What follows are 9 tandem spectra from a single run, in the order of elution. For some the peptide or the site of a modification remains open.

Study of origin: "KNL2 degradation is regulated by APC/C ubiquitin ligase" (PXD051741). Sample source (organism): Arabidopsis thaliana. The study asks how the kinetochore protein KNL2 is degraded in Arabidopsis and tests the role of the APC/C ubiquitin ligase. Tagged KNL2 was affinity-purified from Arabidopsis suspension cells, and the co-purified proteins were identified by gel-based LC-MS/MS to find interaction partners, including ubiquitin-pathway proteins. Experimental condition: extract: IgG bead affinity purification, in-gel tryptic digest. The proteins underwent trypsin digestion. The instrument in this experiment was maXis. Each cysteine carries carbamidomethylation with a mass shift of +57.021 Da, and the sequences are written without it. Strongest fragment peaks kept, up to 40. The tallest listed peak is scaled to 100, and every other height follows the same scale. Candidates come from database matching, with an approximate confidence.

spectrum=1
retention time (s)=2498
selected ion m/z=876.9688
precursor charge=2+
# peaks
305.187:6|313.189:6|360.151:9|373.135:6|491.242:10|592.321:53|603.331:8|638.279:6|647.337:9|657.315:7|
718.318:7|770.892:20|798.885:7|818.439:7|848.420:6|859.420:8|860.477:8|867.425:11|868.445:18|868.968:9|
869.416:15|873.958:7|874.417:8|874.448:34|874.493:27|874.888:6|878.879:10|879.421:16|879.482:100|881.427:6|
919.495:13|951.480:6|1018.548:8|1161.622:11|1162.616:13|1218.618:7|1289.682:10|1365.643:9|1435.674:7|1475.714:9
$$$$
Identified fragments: y6 (638.279); y9 (951.480); y11 (1161.622); y12 (1289.682); y14 2+ (770.892); b5 (592.321); prec-NH3 2+ (868.445); y11 isotope (1162.616)
Match: LVNHQPLSILSASMDK
Posterior probability: 90%
PTMs: none
Chemical formula: C76H129N21O24S
Monoisotopic mass: 1751.9240 Da
Mass error: -0.5 ppm
Cleavages seen: 5 of 15

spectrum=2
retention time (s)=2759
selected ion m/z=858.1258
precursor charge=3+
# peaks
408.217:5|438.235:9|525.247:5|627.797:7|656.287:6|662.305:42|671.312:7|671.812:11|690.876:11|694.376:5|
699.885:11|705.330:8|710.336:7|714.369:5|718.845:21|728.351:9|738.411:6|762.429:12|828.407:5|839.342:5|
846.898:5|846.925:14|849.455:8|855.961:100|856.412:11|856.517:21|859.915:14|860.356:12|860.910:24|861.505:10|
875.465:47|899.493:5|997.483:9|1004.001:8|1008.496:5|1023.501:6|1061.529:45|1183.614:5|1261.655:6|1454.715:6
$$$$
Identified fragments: y8 (875.465); y8 2+ (438.235); y10 (1061.529); y12 (1261.655); b15 2+ (699.885); b18 2+ (849.455); b15-H2O 2+ (690.876)
Match: KIEAGTAIGTIGAQSIGEPGTQMTLK
Posterior probability: 60%
Runners-up: something else 40%

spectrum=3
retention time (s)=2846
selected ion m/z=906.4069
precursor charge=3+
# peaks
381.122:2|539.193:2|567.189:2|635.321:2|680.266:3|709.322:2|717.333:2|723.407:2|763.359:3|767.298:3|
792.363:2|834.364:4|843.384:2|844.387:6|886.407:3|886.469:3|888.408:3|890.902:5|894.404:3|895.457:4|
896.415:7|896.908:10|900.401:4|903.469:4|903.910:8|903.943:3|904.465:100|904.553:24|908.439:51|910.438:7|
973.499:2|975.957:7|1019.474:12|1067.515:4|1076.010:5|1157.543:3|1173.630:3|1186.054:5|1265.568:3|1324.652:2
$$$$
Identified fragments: y13 2+ (709.322); y15 2+ (834.364); y16 2+ (890.902); y18 2+ (975.957); y19 2+ (1019.474); y20 2+ (1076.010); y21 2+ (1157.543); y22 2+ (1186.054); y23 3+ (844.387); b5 (567.189); b6 (680.266); b7 (767.298); y20-NH3 2+ (1067.515); a5 (539.193); prec-H2O 3+ (900.401)
Match: GECGYLSGLLYSGNNDESSEHTLSK
Posterior probability: 90%
PTMs: only the fixed ones
Chemical formula: C113H173N31O45S
Monoisotopic mass: 2716.1923 Da
Mass error: +2.4 ppm
Cleavages seen: 9 of 24

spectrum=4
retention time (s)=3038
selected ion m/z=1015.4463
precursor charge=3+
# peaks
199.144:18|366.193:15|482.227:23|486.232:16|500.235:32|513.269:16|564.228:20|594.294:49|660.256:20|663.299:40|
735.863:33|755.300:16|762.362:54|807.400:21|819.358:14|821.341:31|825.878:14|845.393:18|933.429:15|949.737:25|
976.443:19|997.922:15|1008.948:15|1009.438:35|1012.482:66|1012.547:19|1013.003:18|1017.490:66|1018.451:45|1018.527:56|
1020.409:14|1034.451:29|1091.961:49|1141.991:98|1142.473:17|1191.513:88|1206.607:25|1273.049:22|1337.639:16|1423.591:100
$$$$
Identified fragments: y18 2+ (976.443); y21 2+ (1141.991); y22 2+ (1191.513); y23 2+ (1273.049); y26 2+ (1423.591); b2 (199.144); b5 (500.235); b6 (663.299); b7 (762.362); b5-H2O (482.227); b8-H2O (845.393); prec-H2O 3+ (1009.438)
Match: VVADDYVTDDSGTGIVHCAPAFGEDDYR
Posterior probability: 60%
Runners-up: something else 40%

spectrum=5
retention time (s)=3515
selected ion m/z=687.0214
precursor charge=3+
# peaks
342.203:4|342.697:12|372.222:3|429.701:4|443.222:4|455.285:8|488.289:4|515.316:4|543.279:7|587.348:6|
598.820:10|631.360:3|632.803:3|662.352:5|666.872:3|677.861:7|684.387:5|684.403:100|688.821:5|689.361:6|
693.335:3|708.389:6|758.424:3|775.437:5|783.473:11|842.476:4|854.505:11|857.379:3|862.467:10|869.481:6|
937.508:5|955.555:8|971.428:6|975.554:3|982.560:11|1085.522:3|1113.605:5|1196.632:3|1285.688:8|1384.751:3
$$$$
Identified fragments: y4 (488.289); y7 (775.437); y8 (862.467); y9 (975.554); b8 (857.379); b9 (971.428)
Match: SHTSAPEFNLLSSISPLMK
Posterior probability: 90%
PTMs: none
Chemical formula: C91H147N23O29S
Monoisotopic mass: 2058.0456 Da
Mass error: -1.6 ppm
Cleavages seen: 6 of 18

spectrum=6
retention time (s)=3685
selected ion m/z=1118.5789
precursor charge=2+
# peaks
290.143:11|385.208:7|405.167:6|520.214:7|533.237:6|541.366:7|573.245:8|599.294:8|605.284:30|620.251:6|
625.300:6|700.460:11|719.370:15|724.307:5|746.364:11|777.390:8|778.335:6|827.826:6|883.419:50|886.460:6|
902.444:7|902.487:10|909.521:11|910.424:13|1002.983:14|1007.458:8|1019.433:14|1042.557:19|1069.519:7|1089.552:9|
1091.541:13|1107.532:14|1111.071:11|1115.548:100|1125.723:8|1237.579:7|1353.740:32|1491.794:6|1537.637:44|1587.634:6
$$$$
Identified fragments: y2 (290.143); y3 (405.167); y5 (533.237); y10 (1042.557); y13 (1353.740); b6 (599.294); b7 (746.364); b8 (883.419)
Match: GVNWAAFHPTLPLIVSGADDR
Posterior probability: 90%
PTMs: none
Chemical formula: C102H154N28O29
Monoisotopic mass: 2235.1437 Da
Mass error: -0.2 ppm
Cleavages seen: 7 of 20

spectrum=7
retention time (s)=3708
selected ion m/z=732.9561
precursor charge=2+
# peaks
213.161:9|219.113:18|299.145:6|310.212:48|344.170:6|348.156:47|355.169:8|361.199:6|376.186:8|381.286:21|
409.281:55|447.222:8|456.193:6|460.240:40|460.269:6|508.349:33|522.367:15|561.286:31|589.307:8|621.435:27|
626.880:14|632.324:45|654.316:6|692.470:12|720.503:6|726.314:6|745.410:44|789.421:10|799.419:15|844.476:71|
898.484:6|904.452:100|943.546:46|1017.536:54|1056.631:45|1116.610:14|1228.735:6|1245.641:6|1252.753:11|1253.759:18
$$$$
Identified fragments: y4 (460.240); y5 (561.286); y6 (632.324); y7 (745.410); y8 (844.476); y9 (943.546); y10 (1056.631); y12 (1252.753); y12 2+ (626.880); b2 (213.161); b3 (310.212); b4 (409.281); b5 (522.367); b6 (621.435); b7 (720.503); a4 (381.286); PVLVV internal (508.349)
Match: VLPVLVVLATPSEK
Posterior probability: 99%
PTMs: none
Chemical formula: C69H121N15O19
Monoisotopic mass: 1463.8963 Da
Mass error: +0.9 ppm
Cleavages seen: 9 of 13

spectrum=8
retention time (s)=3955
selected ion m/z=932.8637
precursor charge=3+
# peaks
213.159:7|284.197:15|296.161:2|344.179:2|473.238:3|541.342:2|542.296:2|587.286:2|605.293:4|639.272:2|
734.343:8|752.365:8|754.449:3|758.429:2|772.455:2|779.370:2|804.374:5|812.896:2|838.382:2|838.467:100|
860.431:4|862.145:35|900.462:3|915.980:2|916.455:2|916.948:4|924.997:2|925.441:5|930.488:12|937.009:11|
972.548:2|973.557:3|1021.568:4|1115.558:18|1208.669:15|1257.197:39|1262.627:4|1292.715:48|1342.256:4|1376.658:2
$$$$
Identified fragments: y21 2+ (1208.669); y22 2+ (1257.197); y22 3+ (838.467); y23 2+ (1292.715); y23 3+ (862.145); y24 2+ (1342.256); b2 (213.159); b3 (284.197); b7 (754.449)
Match: LVAPPLYVLTTQTLDKEQGIEILNK
Posterior probability: 90%
PTMs: none
Chemical formula: C128H214N30O39
Monoisotopic mass: 2795.5684 Da
Mass error: +0.3 ppm
Cleavages seen: 5 of 24

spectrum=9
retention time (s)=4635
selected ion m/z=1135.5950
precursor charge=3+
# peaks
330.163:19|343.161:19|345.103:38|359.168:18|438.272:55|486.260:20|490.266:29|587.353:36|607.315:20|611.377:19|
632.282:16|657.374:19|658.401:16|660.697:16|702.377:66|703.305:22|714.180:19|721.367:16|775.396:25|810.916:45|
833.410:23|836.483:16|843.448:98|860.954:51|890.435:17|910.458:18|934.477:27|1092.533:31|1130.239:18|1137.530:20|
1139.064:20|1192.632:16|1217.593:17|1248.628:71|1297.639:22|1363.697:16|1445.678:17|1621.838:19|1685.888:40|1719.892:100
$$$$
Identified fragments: y5 (587.353); y6 (702.377); y7 (833.410); y8 (934.477); y10 (1092.533); y12 (1248.628); y17 (1685.888); y17 2+ (843.448); b15 (1719.892); y26-H2O 2+ (1363.697); PGGLI internal (438.272)
Match: IISLYAEQNELQFAVPGGLIGVGTTMDPTLTR
Posterior probability: 60%
Runners-up: something else 40%